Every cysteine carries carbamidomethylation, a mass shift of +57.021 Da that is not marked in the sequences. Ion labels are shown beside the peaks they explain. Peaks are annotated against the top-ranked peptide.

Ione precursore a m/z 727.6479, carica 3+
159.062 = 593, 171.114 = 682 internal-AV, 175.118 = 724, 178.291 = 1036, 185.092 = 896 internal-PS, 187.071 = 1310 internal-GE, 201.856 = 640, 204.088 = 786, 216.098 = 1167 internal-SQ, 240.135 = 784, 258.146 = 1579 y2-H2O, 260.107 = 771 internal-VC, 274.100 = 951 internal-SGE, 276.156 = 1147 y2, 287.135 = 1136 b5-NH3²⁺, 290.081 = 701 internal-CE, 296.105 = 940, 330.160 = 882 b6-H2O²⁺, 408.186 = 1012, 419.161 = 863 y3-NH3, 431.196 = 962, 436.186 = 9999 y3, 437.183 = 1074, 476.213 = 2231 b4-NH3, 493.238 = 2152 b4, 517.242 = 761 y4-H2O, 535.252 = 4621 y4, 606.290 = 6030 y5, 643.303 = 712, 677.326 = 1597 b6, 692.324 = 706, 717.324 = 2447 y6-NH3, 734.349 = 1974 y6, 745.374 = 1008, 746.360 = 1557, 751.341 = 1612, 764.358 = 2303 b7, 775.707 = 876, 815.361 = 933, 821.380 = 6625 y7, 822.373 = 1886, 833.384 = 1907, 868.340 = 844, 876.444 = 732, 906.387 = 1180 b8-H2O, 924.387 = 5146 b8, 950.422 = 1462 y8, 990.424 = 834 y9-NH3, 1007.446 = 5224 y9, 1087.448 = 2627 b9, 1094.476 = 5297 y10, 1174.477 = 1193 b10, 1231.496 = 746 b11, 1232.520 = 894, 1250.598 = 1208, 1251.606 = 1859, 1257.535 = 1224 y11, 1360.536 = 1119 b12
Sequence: KYSNPSSCYSGESQAVCEK (very strong)
Mods: only the fixed ones
Theoretical neutral mass: 2179.9150 Da
Mass error: +3.1 ppm
Matched intensity: 76%
Bonds covered: 13 of 18
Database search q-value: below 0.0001
Measured neutral mass: 2179.922 Da

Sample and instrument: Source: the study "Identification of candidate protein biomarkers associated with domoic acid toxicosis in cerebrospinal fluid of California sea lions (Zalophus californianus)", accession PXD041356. Source organism: Zalophus californianus. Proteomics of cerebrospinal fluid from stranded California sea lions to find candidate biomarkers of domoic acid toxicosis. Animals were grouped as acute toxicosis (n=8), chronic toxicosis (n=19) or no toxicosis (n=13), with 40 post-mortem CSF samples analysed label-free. Recorded for this sample: material: cerebrospinal fluid; setting: stranded animals in rehabilitation, collected post-mortem. The proteins had been digested by trypsin. Instrument = Orbitrap Fusion Lumos.